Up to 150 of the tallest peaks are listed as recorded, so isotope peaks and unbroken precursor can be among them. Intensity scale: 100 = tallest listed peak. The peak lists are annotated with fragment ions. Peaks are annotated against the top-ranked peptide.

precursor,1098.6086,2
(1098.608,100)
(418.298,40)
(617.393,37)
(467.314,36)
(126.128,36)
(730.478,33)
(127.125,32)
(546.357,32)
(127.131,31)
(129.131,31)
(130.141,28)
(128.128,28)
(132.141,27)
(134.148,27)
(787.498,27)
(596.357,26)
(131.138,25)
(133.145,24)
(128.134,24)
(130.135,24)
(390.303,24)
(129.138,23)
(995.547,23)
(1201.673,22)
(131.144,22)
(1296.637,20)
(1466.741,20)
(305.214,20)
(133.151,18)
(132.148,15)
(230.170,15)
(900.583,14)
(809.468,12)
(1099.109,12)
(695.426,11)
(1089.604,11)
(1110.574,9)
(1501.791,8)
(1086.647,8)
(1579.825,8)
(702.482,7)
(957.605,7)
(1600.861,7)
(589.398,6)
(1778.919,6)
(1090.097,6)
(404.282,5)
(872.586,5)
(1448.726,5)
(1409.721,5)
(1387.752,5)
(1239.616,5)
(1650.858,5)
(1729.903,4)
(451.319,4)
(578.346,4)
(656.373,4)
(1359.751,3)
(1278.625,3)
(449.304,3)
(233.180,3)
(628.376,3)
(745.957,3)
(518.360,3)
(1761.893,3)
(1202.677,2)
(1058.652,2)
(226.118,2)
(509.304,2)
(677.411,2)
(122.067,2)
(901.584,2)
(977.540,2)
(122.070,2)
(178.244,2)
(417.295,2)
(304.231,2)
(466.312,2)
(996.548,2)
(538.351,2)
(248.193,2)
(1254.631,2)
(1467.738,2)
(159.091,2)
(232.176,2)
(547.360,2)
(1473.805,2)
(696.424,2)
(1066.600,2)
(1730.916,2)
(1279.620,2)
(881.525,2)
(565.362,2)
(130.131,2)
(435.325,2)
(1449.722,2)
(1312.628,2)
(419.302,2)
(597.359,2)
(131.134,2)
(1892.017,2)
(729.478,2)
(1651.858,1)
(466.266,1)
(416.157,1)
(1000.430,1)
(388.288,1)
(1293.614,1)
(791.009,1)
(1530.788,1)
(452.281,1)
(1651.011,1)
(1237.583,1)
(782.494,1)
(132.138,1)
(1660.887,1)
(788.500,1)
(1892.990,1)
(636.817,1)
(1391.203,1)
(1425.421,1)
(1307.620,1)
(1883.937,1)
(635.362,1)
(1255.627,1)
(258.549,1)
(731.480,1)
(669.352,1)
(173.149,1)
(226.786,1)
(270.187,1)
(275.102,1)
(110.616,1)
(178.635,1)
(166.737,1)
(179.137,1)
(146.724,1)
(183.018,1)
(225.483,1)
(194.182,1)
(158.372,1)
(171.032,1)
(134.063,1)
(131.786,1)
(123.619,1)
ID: none found

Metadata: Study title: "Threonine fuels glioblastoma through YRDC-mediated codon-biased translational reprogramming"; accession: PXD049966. The sample was taken from Homo sapiens. Sample conditions: strain: GSC456; material: glioblastoma stem cells; health: glioblastoma; fraction: 04. Digestion: trypsin. MS instrument: Orbitrap Fusion Lumos | fragmentation: HCD.